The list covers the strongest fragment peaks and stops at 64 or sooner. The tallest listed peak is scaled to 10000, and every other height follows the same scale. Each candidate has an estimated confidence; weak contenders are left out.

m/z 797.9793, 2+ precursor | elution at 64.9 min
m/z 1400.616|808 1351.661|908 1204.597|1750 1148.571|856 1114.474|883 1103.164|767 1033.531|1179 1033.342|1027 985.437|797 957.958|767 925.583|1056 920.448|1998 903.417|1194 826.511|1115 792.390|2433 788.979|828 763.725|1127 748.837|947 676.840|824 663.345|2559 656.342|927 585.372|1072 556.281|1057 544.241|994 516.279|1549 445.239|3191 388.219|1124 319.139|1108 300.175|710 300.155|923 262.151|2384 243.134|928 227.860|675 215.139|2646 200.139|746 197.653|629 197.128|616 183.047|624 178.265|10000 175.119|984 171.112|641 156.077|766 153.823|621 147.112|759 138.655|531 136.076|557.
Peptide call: AVEVATVVIQPTVLR
Match confidence: fairly high
Also possible: n/a
Cleavages seen: 6 of 14; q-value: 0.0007; Observed mass: 1593.944 Da; Residues whose order the peaks leave open: A1-V2, V4-V7, I9-Q10, P11-L14
Assigned peaks:
y1 175.12
y5 585.37
y7 826.51
y8 925.58
b2 171.11
b3 300.16
p-H2O++ 788.98
Likely also present: ELFGNLQEFAGPSGK, charge 2, m/z 797.40; its peaks: y1 147.11, b2 243.13, y4 388.22, y5 445.24, y6 516.28, y7 663.35, y8 792.39, y9 920.45, y10 1033.53, y12 1204.60, y13 1351.66

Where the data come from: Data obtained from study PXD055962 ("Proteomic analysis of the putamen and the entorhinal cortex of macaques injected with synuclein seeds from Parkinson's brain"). Conditions of this sample: organism: Papio (baboon). The proteins had been digested by trypsin. Instrument and fragmentation method: Orbitrap Fusion Lumos, HCD.